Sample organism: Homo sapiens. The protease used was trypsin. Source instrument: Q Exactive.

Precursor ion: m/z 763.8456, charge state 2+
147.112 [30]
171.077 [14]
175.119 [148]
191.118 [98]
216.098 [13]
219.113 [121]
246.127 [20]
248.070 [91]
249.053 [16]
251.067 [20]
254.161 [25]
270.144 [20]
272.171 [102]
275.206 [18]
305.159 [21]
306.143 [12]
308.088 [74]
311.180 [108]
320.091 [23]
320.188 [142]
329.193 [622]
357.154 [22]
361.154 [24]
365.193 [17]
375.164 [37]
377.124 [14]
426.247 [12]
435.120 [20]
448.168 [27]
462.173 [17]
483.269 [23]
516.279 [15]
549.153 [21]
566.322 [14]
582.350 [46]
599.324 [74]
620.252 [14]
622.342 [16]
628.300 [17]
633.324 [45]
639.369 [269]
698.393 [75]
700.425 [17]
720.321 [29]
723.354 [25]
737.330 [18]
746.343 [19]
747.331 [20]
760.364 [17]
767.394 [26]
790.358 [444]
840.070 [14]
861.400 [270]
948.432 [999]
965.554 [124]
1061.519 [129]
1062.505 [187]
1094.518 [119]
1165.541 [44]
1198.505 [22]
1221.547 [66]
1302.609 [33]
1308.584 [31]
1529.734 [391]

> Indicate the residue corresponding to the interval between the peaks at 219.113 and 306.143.
With a residue mass of 87.032, serine (S) matches the gap of 87.030.

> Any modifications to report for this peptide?
Yes. Present: carbamidomethylation on C4 and trioxidation on C8.

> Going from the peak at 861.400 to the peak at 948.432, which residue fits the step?
Difference 87.032, in line with serine (S) (residue mass 87.032).

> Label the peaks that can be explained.
175.119 -> y1 | 191.118 -> a2 | 219.113 -> b2 | 248.070 -> int(SC(cam)) | 254.161 -> int(PR) | 306.143 -> b3 | 311.180 -> y3-H2O | 329.193 -> y3 | 361.154 -> int(SC(cam)I) | 448.168 -> b4-H2O | 582.350 -> y5 | 622.342 -> y6-NH3 | 639.369 -> y6 | 737.330 -> b7 | 790.358 -> y7 | 861.400 -> y8 | 948.432 -> y9 | 1061.519 -> y10 | 1198.505 -> b11 | 1221.547 -> y11 | 1308.584 -> y12

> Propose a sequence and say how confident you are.
AFSC(cam)ISAC(triox)GPRPGR (confidence 90%)

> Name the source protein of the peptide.
Keratin, type II cuticular Hb6 (KRT86, O43790), residues 11 to 24; number of other genes with the same peptide: 1.

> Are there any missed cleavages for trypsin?
None.

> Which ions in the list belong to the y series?
y1, y3, y5, y6, y7, y8, y9, y10, y11 and y12.

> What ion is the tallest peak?
That peak, m/z 948.432, is y9: the last 9 residues (SACGPRPGR), charge 1+.